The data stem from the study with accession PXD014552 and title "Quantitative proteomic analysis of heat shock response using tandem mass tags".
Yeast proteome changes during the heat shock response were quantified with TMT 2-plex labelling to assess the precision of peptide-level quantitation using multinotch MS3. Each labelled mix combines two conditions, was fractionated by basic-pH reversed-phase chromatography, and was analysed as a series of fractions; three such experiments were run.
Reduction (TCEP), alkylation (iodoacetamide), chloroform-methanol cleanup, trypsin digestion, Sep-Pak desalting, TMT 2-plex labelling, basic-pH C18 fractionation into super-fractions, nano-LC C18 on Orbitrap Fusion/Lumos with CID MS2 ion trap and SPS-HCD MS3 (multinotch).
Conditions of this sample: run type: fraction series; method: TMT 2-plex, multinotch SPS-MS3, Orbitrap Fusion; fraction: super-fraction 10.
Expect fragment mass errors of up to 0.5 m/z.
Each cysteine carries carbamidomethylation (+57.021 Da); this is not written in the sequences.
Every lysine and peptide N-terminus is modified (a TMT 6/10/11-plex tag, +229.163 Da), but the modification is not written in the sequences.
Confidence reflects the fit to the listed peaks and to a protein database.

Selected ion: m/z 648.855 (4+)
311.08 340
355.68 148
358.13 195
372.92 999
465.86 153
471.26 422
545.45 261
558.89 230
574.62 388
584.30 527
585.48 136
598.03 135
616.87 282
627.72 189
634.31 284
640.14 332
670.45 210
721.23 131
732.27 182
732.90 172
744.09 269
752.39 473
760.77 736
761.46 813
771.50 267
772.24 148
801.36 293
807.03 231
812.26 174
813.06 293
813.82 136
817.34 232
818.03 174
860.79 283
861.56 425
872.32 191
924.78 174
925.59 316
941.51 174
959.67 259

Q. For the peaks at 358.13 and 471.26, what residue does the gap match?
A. The gap amounts to 113.13; the matching residue is leucine or isoleucine (L/I) at residue mass 113.08.

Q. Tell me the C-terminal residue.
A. R (arginine).

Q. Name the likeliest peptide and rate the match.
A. QLLCGASIGTMDADKERLR [firm, 99%]

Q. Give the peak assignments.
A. y5 2+ 465.86, y7 2+ 558.89, y10 2+ 732.27, y11 2+ 760.77, y12 2+ 817.34, y12 3+ 545.45, y13 2+ 860.79, y13 3+ 574.62, y14 3+ 598.03, y15 2+ 924.78, y16 3+ 670.45, b1 358.13, b2 471.26, b3 584.30, b5 801.36, b6 872.32, b18 3+ 807.03, b7-H2O 941.51, b3 isotope 585.48

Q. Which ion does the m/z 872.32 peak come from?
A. m/z 872.32 = b6; the first 6 residues (QLLCGA), charge 1+.

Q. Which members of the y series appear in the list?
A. y5, y7, y10, y11, y12, y13, y14, y15 and y16.

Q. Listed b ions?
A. b1, b2, b3, b5, b6 and b18.

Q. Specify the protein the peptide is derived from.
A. Inosine-5'-monophosphate dehydrogenase 2 (IMD2, P38697), residues 247 to 265.